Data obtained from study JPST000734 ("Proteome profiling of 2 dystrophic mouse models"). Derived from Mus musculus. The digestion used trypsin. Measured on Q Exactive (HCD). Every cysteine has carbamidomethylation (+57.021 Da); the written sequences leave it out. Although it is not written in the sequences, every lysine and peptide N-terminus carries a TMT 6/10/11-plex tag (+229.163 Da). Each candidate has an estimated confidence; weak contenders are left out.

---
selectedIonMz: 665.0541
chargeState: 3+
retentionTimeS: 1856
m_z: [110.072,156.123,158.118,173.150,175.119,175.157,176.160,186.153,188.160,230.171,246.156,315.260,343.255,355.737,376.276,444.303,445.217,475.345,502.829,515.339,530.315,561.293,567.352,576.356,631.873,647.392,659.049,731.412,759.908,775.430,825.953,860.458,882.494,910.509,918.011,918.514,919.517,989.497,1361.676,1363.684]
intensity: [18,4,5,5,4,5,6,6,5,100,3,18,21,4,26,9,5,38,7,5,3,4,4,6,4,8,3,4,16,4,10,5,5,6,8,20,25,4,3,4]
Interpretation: ITASEEEKGDVK (confidence 0.99)
Elemental formula: C78[13C]12H152N17[15N]3O29
Error: +2.9 ppm
Backbone bonds with an ion: 9 of 11
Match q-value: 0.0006
Protein: Xin actin-binding repeat-containing protein 2 (Xirp2, Q4U4S6)
Position in protein: 671-682
Organism: Mus musculus
Neutral mass: 1992.140 Da
Order not fixed by the main ion series: S4-E5, G9-D10
Marked peaks:
intact tag	230.171
a1	315.260
b1	343.255
y1	376.276
b2	444.303
y2	475.345
y5^2	502.829
b3	515.339
int(KGD)	530.315
y6^2	567.352
y7^2	631.873
y4	647.392
prec-H2O^3	659.049
b5	731.412
b10^2	759.908
y10^2	775.430
y11^2	825.953
b6	860.458
b7	989.497